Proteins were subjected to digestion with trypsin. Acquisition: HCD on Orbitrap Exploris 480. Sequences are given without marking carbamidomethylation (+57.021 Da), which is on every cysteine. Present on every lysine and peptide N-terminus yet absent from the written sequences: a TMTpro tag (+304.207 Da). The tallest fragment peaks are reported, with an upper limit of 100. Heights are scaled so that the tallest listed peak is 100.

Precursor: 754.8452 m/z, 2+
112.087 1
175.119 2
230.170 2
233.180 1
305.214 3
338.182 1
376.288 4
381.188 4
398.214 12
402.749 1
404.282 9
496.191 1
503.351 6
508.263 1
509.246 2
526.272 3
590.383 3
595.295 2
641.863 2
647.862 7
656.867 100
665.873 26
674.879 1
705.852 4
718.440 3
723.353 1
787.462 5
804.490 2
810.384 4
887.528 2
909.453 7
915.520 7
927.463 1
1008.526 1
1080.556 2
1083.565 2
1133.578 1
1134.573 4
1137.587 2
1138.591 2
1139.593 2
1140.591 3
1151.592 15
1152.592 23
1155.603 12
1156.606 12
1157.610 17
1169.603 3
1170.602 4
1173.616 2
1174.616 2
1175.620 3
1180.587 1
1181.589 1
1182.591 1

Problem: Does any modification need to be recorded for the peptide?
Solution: Yes, it is modified: phosphorylation on S5 and phosphorylation on S9.

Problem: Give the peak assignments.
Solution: 175.119 is y1 +R; 496.191 is y4 +PGS[Phospho]; 404.282 is b1 +V; 503.351 is b2 +V; 590.383 is b3 +S; 718.440 is b4 +Q; 398.214 is y4-98; 526.272 is y5-98; 787.462 is b5-98; 915.520 is b6-98; 376.288 is a1; 705.852 is precursor-98^2; 112.087 is imm(R-17); 305.214 is cleaved tag

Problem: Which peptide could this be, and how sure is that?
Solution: VVSQS[Phospho]QPGS[Phospho]R (confidence 99%)

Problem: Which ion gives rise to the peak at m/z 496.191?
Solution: The m/z 496.191 peak is y4, meaning the last 4 residues (PGSR), charge 1+.

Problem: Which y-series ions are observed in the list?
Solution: y1 and y4.